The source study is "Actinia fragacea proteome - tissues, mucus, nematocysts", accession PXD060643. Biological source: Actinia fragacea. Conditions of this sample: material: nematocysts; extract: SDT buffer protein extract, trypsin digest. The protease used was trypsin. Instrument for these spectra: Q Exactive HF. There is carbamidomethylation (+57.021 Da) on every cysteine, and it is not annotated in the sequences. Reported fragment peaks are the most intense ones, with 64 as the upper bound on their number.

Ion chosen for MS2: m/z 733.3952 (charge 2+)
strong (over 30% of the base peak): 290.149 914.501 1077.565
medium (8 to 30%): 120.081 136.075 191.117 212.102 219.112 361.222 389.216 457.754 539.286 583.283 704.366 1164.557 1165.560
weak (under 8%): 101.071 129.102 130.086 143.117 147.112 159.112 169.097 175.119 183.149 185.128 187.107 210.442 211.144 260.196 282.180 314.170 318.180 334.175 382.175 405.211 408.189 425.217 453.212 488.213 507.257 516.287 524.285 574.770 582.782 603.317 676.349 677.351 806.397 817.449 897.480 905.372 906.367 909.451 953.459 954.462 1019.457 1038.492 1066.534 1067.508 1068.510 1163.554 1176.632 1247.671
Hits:
* AFAVYPLTSNVAGR | near certain, 99%
Modifications: none
Precursor error: +2.3 ppm
Intensity explained: 64%
Bond coverage: 9 of 13
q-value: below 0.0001
Precursor neutral mass: 1464.776 Da
Ions assigned: 175.119: y1 +R, 516.287: y5, 603.317: y6 +S, 704.366: y7 +T, 817.449: y8 +L, 914.501: y9 +P, 457.754: y9²⁺, 1077.565: y10 +Y, 539.286: y10²⁺, 1176.632: y11 +V, 1247.671: y12 +A, 219.112: b2 +AF, 290.149: b3 +A, 389.216: b4 +V, 897.480: y9-NH3, 191.117: a2, 361.222: a4, 183.149: int. PL-CO, 211.144: int. PL, 318.180: int. FAV, 334.175: int. AVY, 120.081: immonium F, 136.075: immonium Y